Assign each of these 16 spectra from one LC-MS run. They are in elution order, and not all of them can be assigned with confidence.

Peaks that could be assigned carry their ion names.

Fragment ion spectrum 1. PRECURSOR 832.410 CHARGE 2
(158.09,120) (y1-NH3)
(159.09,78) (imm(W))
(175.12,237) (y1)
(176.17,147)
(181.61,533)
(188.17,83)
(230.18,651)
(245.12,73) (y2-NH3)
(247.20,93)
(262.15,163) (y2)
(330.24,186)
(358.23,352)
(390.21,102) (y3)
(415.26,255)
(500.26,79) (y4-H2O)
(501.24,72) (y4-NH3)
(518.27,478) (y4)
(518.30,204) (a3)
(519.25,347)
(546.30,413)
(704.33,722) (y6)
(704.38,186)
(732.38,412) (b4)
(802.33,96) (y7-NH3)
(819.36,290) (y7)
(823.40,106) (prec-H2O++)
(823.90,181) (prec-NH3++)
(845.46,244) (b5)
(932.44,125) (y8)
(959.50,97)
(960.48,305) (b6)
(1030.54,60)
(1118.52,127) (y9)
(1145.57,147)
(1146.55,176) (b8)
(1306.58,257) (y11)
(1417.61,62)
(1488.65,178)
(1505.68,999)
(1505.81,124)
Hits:
- (tmt)-QGMWLN(deam)ADQQSR 0.98
Theoretical neutral mass: 1662.7987 Da | Backbone bonds with an ion: 9 of 11 | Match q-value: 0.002 | From protein: Aerobic glycerol-3-phosphate dehydrogenase (glpD, P13035) | Observed mass: 1662.805 Da | Stretches of unproven order: G2-M3, A7-D8

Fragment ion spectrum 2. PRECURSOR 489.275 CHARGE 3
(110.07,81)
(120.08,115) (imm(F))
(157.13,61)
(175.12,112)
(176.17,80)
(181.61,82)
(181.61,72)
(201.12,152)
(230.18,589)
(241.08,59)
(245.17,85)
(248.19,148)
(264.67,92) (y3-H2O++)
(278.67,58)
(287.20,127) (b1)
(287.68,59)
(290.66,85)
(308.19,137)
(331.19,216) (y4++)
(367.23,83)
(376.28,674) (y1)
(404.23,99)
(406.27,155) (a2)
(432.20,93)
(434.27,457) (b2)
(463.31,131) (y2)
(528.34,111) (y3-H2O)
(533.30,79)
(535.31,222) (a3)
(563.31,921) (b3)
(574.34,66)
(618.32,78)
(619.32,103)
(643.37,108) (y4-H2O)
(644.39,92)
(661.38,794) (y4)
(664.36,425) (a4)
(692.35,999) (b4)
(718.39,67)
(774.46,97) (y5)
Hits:
- (tmt)-GFEELDT(-h2o)SK(tmt) 0.80
- (tmt)-GFEELD(-h2o)TSK(tmt) 0.10
From protein: 2-dehydro-3-deoxyphosphooctonate aldolase (kdsA, Q8XDE7) | Observed mass: 1464.803 Da

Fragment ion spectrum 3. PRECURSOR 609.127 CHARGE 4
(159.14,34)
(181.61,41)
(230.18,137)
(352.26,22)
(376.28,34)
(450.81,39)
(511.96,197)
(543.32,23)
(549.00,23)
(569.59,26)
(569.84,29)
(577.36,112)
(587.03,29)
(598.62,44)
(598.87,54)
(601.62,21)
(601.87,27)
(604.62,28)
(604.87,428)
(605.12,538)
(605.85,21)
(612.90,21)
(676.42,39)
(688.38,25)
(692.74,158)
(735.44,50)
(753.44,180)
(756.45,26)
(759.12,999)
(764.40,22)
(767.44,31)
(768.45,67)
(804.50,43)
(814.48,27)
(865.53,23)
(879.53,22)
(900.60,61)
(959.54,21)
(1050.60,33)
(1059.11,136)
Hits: none found
Observed mass: 2432.479 Da

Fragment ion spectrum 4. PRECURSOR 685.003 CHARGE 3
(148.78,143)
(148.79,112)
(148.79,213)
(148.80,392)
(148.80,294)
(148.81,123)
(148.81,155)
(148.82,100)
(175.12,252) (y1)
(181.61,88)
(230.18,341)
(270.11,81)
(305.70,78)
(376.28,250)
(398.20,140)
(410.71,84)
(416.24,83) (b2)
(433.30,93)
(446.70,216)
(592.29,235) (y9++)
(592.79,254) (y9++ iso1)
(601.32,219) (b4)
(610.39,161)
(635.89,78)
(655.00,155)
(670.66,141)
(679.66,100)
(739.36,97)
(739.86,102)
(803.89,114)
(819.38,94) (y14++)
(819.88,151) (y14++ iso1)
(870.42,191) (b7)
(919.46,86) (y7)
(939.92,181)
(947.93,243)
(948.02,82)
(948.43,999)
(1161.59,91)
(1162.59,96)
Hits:
- (tmt)-GEGQPGDIETLEQLC(cam)R plus a sodium ion in place of a proton (+21.982 Da), site not determined 0.40
Observed mass: 2051.987 Da

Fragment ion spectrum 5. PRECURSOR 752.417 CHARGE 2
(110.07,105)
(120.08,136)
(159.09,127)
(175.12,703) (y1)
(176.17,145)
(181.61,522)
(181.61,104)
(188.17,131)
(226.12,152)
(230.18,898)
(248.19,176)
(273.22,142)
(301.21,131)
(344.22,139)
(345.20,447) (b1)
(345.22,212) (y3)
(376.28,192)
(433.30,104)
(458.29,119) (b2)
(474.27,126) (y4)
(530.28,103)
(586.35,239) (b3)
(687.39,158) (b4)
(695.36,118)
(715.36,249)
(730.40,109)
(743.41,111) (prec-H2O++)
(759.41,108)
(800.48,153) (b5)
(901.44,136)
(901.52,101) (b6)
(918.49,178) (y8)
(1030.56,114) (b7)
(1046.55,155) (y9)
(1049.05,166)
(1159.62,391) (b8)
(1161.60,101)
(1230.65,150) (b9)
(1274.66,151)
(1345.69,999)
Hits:
- (tmt)-DLQTLTEEAVR 0.99
Theoretical neutral mass: 1502.8143 Da | Backbone bonds with an ion: 10 of 10 | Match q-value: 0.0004 | From protein: Glycine--tRNA ligase beta subunit (glyS, P67031) | Observed mass: 1502.819 Da | Cleavage: one end was not made by the enzyme | Stretches of unproven order: none

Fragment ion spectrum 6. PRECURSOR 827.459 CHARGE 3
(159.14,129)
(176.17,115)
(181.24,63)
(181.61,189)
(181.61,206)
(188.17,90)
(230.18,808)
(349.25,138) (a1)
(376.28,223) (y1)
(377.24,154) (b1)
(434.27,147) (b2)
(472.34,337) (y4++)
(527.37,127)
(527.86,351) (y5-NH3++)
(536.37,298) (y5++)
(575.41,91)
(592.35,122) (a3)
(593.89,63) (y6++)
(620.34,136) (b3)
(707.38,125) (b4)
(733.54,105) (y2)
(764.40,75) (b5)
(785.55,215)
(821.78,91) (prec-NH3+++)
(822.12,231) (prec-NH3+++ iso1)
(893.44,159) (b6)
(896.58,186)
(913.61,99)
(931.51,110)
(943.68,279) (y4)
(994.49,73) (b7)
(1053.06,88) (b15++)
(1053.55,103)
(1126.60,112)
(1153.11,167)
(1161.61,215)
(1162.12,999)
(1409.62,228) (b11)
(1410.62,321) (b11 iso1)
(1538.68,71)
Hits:
- (tmt)-FGWSGETGNEDQPLK(tmt)K(tmt) 0.99
Theoretical neutral mass: 2479.3316 Da | Backbone bonds with an ion: 12 of 15 | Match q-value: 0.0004 | From protein: Trehalose-6-phosphate synthase (otsA, Q8XCE7) | Observed mass: 2479.355 Da | Cleavage: one end was not made by the enzyme | Stretches of unproven order: G8-E10, P13-L14

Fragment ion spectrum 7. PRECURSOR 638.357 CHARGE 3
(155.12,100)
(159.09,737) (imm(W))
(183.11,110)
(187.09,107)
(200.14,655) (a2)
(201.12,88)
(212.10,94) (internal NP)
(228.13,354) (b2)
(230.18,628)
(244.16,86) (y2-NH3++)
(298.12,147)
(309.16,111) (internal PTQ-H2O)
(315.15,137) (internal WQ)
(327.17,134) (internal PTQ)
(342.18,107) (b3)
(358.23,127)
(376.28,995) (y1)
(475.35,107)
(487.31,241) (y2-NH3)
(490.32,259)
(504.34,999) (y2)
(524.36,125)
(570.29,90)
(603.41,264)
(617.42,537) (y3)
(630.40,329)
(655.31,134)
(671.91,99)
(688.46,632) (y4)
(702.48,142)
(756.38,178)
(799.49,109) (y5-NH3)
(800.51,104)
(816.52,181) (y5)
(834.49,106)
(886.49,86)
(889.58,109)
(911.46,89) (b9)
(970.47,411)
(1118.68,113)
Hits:
- NINPTQTAAWQALQK(tmt) 0.99
Theoretical neutral mass: 1912.0370 Da | Backbone bonds with an ion: 8 of 14 | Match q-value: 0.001 | From protein: Glucose-6-phosphate isomerase (pgi, P0A6T2) | Observed mass: 1912.049 Da | Stretches of unproven order: N1-I2, P4-A9

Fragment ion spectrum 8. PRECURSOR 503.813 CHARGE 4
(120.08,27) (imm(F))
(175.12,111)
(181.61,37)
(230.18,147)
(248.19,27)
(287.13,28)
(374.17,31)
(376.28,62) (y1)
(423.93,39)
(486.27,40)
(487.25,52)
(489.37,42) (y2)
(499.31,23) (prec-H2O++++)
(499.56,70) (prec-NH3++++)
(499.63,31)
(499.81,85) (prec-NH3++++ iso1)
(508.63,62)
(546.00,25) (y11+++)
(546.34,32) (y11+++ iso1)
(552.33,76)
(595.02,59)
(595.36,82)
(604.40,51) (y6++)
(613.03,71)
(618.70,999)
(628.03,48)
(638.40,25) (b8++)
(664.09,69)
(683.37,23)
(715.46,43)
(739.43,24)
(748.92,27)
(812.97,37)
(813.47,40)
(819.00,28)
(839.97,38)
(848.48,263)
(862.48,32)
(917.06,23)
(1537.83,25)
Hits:
- (tmt)-FGANSVLK(tmt)PEIK(tmt), carrying a sodium ion in place of a proton (+21.982 Da) at an undetermined site 0.40
Observed mass: 2011.223 Da

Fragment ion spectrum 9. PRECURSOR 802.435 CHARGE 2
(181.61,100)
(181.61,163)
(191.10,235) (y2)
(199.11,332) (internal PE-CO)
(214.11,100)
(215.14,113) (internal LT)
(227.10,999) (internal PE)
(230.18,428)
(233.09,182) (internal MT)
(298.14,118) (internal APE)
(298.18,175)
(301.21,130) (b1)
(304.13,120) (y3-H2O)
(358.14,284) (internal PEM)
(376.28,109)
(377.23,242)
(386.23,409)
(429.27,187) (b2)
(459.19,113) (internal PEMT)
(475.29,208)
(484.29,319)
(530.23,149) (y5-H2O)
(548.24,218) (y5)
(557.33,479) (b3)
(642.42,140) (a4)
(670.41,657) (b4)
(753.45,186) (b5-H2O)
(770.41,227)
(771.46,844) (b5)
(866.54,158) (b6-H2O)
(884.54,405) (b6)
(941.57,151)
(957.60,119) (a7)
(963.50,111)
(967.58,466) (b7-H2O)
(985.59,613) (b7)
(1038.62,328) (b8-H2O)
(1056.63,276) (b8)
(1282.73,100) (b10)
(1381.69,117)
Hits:
- (tmt)-AQQLTLTAPEMTA 0.99
Theoretical neutral mass: 1602.8490 Da | Backbone bonds with an ion: 10 of 12 | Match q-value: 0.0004 | From protein: Catalase-peroxidase 1 (katG1, Q7A978) | Observed mass: 1602.855 Da | Cleavage: one end was not made by the enzyme | Stretches of unproven order: P9-E10, T12-A13

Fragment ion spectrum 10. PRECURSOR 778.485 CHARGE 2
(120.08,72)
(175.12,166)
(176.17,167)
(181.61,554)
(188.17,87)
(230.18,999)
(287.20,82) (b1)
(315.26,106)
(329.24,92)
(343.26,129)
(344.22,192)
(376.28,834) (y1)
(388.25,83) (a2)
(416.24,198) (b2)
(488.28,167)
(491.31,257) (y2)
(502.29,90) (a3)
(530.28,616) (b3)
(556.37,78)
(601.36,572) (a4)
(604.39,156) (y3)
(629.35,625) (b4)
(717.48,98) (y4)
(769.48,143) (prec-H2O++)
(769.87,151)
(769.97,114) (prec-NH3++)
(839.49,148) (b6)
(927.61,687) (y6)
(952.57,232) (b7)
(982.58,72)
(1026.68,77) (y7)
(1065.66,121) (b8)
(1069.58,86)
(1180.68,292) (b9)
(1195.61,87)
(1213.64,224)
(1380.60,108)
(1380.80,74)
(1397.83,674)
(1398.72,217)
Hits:
- (tmt)-GENVPLLIDK(tmt) 0.99
Theoretical neutral mass: 1554.9387 Da | Backbone bonds with an ion: 8 of 9 | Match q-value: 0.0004 | From protein: Uncharacterized protein YibT (yibT, P0C265) | Observed mass: 1554.955 Da | Cleavage: one end was not made by the enzyme | Stretches of unproven order: P5-L6

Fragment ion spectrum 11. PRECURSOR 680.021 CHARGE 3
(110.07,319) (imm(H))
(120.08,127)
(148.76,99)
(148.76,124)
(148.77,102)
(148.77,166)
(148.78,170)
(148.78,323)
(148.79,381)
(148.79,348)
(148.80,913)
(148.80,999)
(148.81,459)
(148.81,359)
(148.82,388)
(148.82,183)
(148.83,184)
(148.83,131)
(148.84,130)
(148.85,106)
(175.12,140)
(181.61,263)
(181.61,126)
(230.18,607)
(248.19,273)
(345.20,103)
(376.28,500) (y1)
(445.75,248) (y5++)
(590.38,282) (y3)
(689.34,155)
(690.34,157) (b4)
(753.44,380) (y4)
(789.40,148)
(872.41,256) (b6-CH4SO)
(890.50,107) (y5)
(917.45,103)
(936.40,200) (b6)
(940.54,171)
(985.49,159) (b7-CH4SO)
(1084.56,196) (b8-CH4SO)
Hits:
- (tmt)-M(ox)PESMDIVHYVDK(tmt) 0.95
Theoretical neutral mass: 2037.0317 Da | Backbone bonds with an ion: 6 of 12 | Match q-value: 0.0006 | From protein: Glutaredoxin 2 (grxB, P0AC61) | Observed mass: 2037.041 Da | Cleavage: one end was not made by the enzyme | Stretches of unproven order: M1-S4, M5-D6, I7-V8, V11-D12

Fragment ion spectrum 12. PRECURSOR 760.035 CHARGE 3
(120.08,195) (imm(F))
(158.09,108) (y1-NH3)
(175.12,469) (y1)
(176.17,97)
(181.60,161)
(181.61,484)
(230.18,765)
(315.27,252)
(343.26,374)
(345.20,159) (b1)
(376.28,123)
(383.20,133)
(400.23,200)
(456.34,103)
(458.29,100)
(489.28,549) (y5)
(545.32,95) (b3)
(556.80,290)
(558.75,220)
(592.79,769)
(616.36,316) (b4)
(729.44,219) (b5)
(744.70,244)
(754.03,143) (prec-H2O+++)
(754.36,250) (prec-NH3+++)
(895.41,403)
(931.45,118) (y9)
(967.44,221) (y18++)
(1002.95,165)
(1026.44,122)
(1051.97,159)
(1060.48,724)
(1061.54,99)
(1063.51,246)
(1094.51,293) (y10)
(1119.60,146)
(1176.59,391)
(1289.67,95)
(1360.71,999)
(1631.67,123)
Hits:
- (tmt)-DSLAIFGNDYPTEDGTGVR with a sodium ion in place of a proton (+21.982 Da); the site is not settled 0.40
Observed mass: 2277.083 Da

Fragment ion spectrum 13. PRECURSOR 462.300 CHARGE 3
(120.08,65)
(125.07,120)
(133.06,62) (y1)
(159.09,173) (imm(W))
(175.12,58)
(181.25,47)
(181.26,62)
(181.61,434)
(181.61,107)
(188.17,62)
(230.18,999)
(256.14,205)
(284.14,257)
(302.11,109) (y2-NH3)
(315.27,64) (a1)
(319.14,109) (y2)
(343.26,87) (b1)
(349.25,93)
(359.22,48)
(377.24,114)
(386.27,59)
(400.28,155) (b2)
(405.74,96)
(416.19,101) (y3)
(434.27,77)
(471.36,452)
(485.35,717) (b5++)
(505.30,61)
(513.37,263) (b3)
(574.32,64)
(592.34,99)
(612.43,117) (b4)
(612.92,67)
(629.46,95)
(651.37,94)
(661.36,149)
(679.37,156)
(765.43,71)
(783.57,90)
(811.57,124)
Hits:
- (tmt)-LGIVK(tmt)PWN 0.99
Theoretical neutral mass: 1383.8644 Da | Backbone bonds with an ion: 7 of 7 | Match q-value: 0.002 | From protein: Small ribosomal subunit protein uS3 (rpsC, P0A7V5) | Observed mass: 1383.878 Da | Cleavage: one end was not made by the enzyme | Stretches of unproven order: none

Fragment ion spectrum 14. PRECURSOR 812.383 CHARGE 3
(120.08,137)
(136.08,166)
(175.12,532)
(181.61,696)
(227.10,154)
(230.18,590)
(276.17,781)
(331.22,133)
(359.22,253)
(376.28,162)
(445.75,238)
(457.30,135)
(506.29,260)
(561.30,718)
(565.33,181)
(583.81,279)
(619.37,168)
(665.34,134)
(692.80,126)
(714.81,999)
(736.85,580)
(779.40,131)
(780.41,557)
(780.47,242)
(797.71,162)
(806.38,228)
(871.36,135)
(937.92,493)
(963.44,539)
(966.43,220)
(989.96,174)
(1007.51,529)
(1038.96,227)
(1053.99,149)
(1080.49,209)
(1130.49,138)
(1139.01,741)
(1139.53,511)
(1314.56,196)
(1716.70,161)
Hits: no confident match
Observed mass: 2434.127 Da

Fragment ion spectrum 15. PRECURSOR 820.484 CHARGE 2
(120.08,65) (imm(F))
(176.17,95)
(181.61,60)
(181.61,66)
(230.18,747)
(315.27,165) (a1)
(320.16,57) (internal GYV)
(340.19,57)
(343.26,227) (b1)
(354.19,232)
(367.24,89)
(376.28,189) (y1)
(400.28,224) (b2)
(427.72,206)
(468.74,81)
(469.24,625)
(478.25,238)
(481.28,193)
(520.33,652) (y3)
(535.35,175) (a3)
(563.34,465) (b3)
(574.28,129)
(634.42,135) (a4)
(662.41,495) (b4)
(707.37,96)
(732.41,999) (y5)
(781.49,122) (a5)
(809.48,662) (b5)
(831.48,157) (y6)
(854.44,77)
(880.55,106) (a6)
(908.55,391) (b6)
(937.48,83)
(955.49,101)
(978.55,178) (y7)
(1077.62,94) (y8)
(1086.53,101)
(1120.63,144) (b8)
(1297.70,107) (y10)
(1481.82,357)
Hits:
- (tmt)-LGYVFVPDGSK(tmt) 0.99
Theoretical neutral mass: 1638.9387 Da | Backbone bonds with an ion: 8 of 10 | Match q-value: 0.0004 | From protein: DNA-binding dual transcriptional regulator OmpR (ompR, P0AA18) | Observed mass: 1638.953 Da | Cleavage: one end was not made by the enzyme | Stretches of unproven order: P7-D8, G9-S10

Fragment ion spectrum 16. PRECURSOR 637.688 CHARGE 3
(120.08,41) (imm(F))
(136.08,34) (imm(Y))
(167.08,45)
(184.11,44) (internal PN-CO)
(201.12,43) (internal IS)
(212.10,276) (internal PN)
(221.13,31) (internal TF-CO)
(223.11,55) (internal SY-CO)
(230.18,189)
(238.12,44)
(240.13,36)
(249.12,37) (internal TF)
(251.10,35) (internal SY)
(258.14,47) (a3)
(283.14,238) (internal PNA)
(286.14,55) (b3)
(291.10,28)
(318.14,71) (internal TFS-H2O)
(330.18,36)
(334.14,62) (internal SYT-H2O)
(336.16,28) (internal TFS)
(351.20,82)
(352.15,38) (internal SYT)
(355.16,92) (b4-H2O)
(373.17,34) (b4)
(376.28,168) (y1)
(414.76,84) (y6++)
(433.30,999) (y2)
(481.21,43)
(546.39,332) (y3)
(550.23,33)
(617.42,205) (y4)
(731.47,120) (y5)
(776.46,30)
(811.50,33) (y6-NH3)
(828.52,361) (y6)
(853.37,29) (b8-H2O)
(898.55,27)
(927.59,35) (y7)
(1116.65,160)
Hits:
- DGISYTFSIVPNALGK(tmt) 0.99
Theoretical neutral mass: 1910.0352 Da | Backbone bonds with an ion: 9 of 15 | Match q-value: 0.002 | From protein: Formate acetyltransferase 1 (pflB, P09373) | Observed mass: 1910.042 Da | Stretches of unproven order: D1-I3, Y5-I9

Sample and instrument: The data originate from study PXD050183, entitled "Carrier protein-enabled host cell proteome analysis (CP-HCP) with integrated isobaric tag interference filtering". Species: Escherichia coli. Recorded for this sample: strain: DH5-alpha; material: cell lysate digest; medium: LB broth. Proteolysis: trypsin. Mass spectrometer Orbitrap Fusion, fragmentation HCD.